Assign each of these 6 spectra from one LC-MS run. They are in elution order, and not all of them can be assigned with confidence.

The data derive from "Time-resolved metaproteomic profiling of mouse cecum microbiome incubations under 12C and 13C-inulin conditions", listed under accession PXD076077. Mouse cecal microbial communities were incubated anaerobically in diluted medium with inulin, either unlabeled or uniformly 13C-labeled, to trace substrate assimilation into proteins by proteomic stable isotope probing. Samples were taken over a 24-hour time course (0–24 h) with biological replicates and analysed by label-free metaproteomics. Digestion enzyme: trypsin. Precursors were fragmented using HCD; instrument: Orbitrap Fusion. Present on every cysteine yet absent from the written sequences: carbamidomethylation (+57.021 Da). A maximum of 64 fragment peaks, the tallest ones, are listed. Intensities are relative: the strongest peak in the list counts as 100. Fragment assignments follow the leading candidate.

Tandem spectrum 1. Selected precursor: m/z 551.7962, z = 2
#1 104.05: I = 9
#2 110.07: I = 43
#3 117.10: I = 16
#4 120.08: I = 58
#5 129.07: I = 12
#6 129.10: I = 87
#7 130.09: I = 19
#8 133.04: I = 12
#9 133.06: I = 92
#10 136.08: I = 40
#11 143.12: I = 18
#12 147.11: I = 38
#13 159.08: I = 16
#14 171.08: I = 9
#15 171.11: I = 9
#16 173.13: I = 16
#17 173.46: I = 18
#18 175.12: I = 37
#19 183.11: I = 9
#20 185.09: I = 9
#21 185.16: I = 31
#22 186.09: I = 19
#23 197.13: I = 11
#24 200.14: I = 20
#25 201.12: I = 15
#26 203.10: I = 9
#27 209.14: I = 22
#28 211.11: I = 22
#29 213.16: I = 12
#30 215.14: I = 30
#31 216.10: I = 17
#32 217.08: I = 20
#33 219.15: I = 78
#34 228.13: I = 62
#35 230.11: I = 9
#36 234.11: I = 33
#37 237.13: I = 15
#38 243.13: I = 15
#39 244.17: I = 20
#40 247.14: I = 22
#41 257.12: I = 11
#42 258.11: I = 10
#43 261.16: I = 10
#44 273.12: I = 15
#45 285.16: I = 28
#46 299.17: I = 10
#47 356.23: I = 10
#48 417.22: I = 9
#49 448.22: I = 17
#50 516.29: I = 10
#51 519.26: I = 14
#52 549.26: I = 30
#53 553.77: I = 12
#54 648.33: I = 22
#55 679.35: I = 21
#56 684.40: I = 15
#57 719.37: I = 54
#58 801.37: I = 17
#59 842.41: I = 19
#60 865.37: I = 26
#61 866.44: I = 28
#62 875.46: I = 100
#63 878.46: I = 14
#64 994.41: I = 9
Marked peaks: 175.12 y1+ +R; 448.22 y4+ +GSE; 549.26 y5+ +T; 648.33 y6+ +V; 719.37 y7+ +A; 875.46 y9+ +GV; 228.13 b2+ +VQ; 285.16 b3+ +G; 211.11 b2-NH3+; 200.14 a2+
Ranking:
1. VQGVAVTGSER	99%
Modifications: none
Molecular formula: C45H79N15O17
Explained intensity: 25%
Measured neutral mass: 1101.578 Da

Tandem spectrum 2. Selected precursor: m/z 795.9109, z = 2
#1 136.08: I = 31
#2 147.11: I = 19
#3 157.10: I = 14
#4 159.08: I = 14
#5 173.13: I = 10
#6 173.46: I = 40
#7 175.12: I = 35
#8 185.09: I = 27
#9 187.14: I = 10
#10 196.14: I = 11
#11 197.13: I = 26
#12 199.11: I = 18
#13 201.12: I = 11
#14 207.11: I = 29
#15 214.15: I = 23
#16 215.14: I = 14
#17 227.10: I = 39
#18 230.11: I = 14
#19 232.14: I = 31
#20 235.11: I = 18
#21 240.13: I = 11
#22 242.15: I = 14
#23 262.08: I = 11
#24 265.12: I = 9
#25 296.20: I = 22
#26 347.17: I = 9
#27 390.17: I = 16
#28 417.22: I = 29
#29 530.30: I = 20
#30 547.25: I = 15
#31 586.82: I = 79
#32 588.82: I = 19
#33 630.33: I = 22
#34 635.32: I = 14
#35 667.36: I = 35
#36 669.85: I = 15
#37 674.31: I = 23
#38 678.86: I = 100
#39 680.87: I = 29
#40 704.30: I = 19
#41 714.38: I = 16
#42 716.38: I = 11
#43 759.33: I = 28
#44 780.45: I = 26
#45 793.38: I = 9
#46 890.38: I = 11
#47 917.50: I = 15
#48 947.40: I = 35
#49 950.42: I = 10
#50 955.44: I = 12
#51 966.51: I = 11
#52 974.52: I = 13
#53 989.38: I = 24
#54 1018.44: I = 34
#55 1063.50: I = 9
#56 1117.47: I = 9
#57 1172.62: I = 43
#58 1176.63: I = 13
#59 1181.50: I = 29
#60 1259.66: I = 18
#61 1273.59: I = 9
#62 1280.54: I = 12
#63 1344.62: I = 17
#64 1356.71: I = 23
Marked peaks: 175.12 y1+ +R; 417.22 y4+ +GNA; 530.30 y5+ +I; 667.36 y6+ +H; 780.45 y7+ +L; 917.50 y8+ +H; 974.52 y9+ +G; 1172.62 y11+ +PT; 586.82 y11++; 1259.66 y12+ +S; 630.33 y12++; 1356.71 y13+ +P; 678.86 y13++; 714.38 y14++ +A; 235.11 b2+ +YA; 674.31 b7+; 669.85 y13-H2O++; 207.11 a2+; 157.10 int(PS-CO); 159.08 int(TG); 185.09 int(PS); 199.11 int(PT); 136.08 imm. Y
Ranking:
1. YAPSPTGHLHIGNAR	99%
Modifications: none
Molecular formula: C70H107N23O20
Explained intensity: 48%
Measured neutral mass: 1589.807 Da

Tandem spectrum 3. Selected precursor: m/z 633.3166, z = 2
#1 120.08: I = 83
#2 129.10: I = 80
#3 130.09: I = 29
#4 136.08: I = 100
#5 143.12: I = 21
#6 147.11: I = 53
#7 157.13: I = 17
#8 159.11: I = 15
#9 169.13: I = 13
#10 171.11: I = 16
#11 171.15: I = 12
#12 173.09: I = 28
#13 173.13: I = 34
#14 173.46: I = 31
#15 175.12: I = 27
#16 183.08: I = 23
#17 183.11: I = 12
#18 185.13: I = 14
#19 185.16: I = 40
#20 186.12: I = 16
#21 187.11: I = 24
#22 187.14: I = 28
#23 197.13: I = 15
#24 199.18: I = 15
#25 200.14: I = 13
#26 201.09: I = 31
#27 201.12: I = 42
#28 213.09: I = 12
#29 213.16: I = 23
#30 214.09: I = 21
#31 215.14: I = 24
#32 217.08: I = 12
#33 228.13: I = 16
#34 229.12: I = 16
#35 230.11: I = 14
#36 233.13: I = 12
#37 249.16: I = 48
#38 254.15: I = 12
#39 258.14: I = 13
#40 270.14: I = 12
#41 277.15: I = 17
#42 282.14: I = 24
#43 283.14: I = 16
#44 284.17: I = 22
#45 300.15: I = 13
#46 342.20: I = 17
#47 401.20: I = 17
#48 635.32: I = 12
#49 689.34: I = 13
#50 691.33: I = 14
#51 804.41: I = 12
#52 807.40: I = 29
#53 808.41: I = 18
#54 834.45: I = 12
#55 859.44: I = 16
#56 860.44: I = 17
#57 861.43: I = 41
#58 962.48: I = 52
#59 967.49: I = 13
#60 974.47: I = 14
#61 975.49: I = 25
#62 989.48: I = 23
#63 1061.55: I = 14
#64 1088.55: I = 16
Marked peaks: 147.11 y1+ +K; 860.44 y7+; 989.48 y8+ +E; 277.15 b2+ +LY; 861.43 b7+; 129.10 y1-H2O+; 130.09 y1-NH3+; 258.14 y2-H2O+; 249.16 a2+; 342.20 int(LID); 136.08 imm. Y
Ranking:
1. LYENLIDEEK	40%
2. LYENIIDEEK	10%
Measured neutral mass: 1264.619 Da

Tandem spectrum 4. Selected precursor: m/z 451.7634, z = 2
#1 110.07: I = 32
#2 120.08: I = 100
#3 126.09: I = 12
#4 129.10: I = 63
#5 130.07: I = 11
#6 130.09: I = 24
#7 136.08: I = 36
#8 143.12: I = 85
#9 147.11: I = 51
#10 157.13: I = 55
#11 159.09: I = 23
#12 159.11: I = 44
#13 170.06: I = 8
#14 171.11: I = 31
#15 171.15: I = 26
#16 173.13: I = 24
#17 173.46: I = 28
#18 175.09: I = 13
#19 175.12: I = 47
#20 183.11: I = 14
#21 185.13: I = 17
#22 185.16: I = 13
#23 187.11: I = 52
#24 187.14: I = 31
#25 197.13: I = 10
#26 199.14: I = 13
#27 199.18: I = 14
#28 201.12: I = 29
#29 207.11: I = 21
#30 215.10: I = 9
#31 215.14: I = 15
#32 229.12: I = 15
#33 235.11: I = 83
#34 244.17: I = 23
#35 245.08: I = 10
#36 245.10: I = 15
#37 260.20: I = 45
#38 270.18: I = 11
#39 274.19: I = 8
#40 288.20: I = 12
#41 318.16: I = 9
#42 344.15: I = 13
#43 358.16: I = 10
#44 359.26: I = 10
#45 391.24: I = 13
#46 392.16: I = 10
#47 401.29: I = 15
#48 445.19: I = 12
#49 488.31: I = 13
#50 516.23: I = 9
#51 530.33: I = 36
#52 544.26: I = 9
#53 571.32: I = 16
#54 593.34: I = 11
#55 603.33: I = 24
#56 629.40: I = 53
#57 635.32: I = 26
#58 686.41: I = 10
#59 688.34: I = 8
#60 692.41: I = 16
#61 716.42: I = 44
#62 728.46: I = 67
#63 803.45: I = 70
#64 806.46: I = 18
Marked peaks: 147.11 y1+ +K; 260.20 y2+ +L; 359.26 y3+ +V; 488.31 y4+ +E; 603.33 y5+ +D; 716.42 y6+ +L; 803.45 y7+ +S; 187.11 b2+ +VS; 544.26 b5+ +LDE; 129.10 y1-H2O+; 130.09 y1-NH3+; 159.11 a2+; 344.15 int(DEV); 358.16 int(LDE); 445.19 int(SLDE)
Ranking:
1. VSLDEVLK	98%
Modifications: none
Molecular formula: C40H71N9O14
Explained intensity: 29%
Measured neutral mass: 901.512 Da

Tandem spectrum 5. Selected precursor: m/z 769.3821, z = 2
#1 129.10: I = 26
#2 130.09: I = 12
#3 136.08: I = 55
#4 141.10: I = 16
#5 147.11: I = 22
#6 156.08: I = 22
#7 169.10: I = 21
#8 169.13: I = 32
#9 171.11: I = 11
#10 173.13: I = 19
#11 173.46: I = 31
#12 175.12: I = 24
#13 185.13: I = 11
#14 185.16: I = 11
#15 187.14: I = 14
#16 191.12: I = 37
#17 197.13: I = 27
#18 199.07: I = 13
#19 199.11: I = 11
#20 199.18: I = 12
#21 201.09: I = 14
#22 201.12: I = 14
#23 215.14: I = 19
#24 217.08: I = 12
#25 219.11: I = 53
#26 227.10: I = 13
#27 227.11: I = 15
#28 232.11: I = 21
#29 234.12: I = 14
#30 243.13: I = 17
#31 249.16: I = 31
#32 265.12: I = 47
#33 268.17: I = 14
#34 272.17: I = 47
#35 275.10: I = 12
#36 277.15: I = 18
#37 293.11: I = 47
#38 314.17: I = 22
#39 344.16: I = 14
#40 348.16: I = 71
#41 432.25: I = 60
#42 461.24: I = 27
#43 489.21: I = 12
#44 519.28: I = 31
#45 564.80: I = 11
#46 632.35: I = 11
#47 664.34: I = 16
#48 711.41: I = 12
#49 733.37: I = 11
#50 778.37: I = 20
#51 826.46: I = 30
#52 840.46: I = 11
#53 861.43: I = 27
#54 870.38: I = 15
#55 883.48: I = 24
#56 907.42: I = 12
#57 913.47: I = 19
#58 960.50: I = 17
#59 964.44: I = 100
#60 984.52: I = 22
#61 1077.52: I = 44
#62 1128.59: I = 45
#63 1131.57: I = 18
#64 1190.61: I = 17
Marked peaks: none made
Ranking: unknown
Measured neutral mass: 1536.750 Da

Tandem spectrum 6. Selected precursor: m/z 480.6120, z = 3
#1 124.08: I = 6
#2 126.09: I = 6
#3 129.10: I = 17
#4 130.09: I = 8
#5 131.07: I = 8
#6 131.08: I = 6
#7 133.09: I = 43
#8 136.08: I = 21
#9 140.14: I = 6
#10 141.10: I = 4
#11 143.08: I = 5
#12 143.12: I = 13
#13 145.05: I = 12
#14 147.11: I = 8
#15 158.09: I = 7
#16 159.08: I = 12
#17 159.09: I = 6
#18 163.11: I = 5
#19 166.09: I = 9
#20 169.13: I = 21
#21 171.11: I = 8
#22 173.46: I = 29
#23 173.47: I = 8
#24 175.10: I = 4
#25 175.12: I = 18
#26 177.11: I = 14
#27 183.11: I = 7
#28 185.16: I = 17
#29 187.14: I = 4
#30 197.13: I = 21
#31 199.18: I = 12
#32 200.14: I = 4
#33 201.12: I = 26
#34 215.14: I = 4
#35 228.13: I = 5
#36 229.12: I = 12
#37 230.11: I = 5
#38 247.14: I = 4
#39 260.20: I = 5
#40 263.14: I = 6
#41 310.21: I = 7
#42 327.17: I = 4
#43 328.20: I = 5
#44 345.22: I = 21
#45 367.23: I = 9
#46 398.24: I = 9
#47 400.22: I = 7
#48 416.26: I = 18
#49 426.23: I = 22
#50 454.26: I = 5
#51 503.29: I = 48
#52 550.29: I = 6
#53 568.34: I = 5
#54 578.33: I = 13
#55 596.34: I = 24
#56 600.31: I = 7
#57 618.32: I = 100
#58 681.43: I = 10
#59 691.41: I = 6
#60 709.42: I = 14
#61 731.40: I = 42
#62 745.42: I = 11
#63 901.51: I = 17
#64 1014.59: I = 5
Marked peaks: 175.12 y1+ +R; 345.22 y3+ +GL; 416.26 y4+ +A; 503.29 y5+ +S; 618.32 y6+ +D; 731.40 y7+ +I; 901.51 y9+ +GL; 1014.59 y10+ +I; 159.08 b2+ +TG; 230.11 b3+ +A; 327.17 b4+ +P; 426.23 b5+ +V; 596.34 b7+ +IG; 709.42 b8+ +L; 158.09 y1-NH3+; 328.20 y3-NH3+; 600.31 y6-H2O+; 578.33 b7-H2O+; 691.41 b8-H2O+; 131.08 a2+; 398.24 a5+; 568.34 a7+; 681.43 a8+; 143.12 int(IG-CO); 169.13 int(PV-CO); 171.11 int(IG); 197.13 int(PV); 201.12 int(ID-CO); 229.12 int(ID); 310.21 int(PVI); 367.23 int(PVIG)
Ranking:
1. TGAPVIGLIDSAGLR	99%
Modifications: none
Molecular formula: C63H110N18O20
Explained intensity: 62%
Measured neutral mass: 1438.814 Da